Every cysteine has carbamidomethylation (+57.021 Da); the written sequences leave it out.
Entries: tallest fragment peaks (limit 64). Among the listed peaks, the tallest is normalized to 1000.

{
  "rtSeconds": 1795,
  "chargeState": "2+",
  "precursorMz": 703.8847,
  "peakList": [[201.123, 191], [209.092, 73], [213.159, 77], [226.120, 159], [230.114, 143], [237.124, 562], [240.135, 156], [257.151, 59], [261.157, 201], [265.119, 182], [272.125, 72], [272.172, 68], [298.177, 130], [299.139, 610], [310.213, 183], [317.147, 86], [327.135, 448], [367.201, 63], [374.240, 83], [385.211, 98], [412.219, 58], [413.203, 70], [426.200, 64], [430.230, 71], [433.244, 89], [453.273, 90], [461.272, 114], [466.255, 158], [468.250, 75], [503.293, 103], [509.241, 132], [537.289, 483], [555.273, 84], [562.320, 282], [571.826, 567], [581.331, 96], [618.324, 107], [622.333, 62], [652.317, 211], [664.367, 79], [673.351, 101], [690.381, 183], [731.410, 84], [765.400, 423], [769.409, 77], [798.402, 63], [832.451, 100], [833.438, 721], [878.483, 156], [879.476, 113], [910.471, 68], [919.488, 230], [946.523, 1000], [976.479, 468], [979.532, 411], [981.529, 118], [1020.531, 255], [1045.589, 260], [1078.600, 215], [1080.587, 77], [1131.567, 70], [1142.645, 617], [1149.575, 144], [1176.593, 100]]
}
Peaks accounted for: 237.12 [a2]; 261.16 [y2]; 265.12 [b2]; 298.18 [TPV internal]; 310.21 [PVI internal]; 317.15 [QTS internal]; 367.20 [IE[+14.0157]Q-H2O internal]; 374.24 [y3]; 385.21 [IE[+14.0157]Q internal]; 430.23 [QTSL internal]; 453.27 [PVIE[+14.0157] internal]; 461.27 [y4]; 562.32 [y5]; 571.83 [y10++]; 581.33 [PVIE[+14.0157]Q internal]; 673.35 [y6-NH3]; 690.38 [y6]; 833.44 [y7]; 946.52 [y8]; 1045.59 [y9]; 1142.65 [y10]
Ranking:
1. YTPVIE[+14.0157]QTSLNK 90%
Formula: C63H103N15O21; Mass error: +6.8 ppm; Explained intensity: 45%; Bonds covered: 9 of 11; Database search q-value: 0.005; From protein: Juvenile hormone-binding protein-like (LOC113509632, A0A6J1W7P3); Measured neutral mass: 1405.755 Da; Order taken from the database: Y1-T2, N11-K12

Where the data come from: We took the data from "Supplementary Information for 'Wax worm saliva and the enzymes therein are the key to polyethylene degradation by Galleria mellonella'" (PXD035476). The sample analysed here came from Galleria mellonella. The proteins underwent trypsin digestion. Data were collected on Q Exactive HF.